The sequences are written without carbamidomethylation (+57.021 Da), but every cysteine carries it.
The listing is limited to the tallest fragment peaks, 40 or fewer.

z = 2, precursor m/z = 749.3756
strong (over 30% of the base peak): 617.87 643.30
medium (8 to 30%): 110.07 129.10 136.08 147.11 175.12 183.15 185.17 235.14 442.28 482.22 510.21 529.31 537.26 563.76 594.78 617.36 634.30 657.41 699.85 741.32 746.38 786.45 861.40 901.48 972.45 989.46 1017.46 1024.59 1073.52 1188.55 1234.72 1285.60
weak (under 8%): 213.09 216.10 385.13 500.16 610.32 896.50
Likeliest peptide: VLPDGDDEKSPIGR
Probability correct: 0.90
Modifications: none | Elemental formula: C63H104N18O24 | Monoisotopic mass: 1496.7471 Da | Mass error: -7.0 ppm | Share of listed intensity explained: 50%
Assignments: 175.12 is y1+, 185.17 is a2+, 213.09 is int. PD, 385.13 is int. PDGD, 442.28 is y4+, 500.16 is int. PDGDD, 529.31 is y5+, 537.26 is y10++, 594.78 is y11++, 634.30 is y12-H2O++, 643.30 is y12++, 657.41 is y6+, 699.85 is y13++, 786.45 is y7+, 901.48 is y8+, 1073.52 is y10+, 1188.55 is y11+, 1285.60 is y12+

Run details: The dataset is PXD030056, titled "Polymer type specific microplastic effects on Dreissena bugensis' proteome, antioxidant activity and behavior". The origin of the sample is Dreissena rostriformis bugensis. Recorded for this sample: material: digestive gland. The enzyme used for digestion was trypsin. The data come from Q Exactive HF-X.